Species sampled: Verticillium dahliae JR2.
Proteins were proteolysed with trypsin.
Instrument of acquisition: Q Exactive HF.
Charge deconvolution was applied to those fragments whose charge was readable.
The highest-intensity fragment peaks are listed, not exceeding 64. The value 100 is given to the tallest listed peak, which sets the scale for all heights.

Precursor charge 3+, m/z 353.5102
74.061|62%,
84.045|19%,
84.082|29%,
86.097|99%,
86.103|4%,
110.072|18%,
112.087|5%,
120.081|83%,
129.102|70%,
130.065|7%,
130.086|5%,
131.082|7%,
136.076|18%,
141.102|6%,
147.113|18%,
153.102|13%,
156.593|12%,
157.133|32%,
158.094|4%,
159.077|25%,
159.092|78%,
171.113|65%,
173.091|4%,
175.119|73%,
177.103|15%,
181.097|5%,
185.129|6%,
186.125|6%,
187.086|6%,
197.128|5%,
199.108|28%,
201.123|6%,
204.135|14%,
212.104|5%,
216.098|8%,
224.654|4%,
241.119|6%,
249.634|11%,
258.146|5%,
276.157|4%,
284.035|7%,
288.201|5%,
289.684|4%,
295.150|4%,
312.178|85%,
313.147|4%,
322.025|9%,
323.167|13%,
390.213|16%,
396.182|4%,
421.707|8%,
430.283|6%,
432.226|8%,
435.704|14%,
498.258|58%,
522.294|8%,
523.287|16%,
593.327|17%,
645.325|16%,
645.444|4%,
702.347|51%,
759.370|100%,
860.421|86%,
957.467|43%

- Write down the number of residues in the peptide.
  9 residues long.

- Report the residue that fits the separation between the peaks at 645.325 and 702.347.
  Between the peaks lies a gap of 57.022, matching glycine (G), for which the residue mass is 57.021.

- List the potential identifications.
  TPTGGFWHR, 99%

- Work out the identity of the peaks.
  74.061: a1, 110.072: immonium H, 112.087: immonium R-NH3, 120.081: immonium F, 131.082: internal TG-CO, 156.593: y2++, 158.094: y1-NH3, 159.077: internal TG, 159.092: immonium W, 171.113: a2, 175.119: y1, 181.097: b2-H2O, 199.108: b2, 216.098: internal TGG, 241.119: y3-NH3++, 249.634: y3++, 295.150: y2-NH3, 312.178: y2, 323.167: y4++, 421.707: y7-H2O++, 498.258: y3, 645.325: y4, 702.347: y5, 759.370: y6, 860.421: y7, 957.467: y8

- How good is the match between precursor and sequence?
  Taking 353.5104 as the calculated m/z, the error equals -0.6 ppm.

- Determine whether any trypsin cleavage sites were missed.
  Zero.